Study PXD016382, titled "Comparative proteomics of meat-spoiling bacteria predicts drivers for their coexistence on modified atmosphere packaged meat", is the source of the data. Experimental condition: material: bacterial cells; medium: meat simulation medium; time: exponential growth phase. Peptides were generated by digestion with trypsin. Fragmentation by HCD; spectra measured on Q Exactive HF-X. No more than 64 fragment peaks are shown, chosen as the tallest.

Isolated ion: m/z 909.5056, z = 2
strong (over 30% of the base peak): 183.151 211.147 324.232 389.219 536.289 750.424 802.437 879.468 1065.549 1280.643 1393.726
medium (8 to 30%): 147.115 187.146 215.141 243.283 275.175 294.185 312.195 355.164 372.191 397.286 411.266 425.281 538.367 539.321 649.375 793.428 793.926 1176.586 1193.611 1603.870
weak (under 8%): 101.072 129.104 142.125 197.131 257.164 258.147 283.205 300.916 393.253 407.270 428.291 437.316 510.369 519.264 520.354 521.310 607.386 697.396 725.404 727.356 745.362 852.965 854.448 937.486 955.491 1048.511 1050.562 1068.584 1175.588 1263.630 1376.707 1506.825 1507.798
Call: ITPILSQWETLFNQK, 0.99
Calculated mass: 1816.9723 Da; Precursor error: +13.4 ppm; Cleavages seen: 14 of 14; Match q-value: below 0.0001; From protein: Glycosyltransferase (KII88_00100, A0AB35FWZ0); Neutral mass: 1816.997 Da; Order not shown by the fragments: none
Peak identities: [(211.147, "int. PI"), (802.437, "y13++"), (1280.643, "y10"), (183.151, "int. PI-CO"), (1393.726, "y11"), (1065.549, "y8"), (324.232, "int. PIL"), (536.289, "y4"), (389.219, "y3"), (879.468, "y7"), (750.424, "y6"), (187.146, "a2"), (425.281, "b4"), (215.141, "b2"), (1193.611, "y9"), (294.185, "b3-H2O"), (1603.870, "y13"), (649.375, "y5"), (793.926, "y13-NH3++"), (312.195, "b3"), (411.266, "int. PILS"), (397.286, "a4"), (275.175, "y2"), (1176.586, "y9-NH3"), (793.428, "y13-H2O++"), (538.367, "b5"), (372.191, "y3-NH3"), (147.115, "y1"), (725.404, "int. PILSQW"), (1068.584, "b9"), (852.965, "y14++"), (520.354, "b5-H2O"), (1506.825, "y12"), (258.147, "y2-NH3"), (1376.707, "y11-NH3"), (519.264, "y4-NH3"), (129.104, "y1-H2O"), (607.386, "b6-H2O"), (510.369, "a5"), (407.270, "b4-H2O"), (257.164, "y2-H2O"), (101.072, "imm(Q)"), (197.131, "b2-H2O")]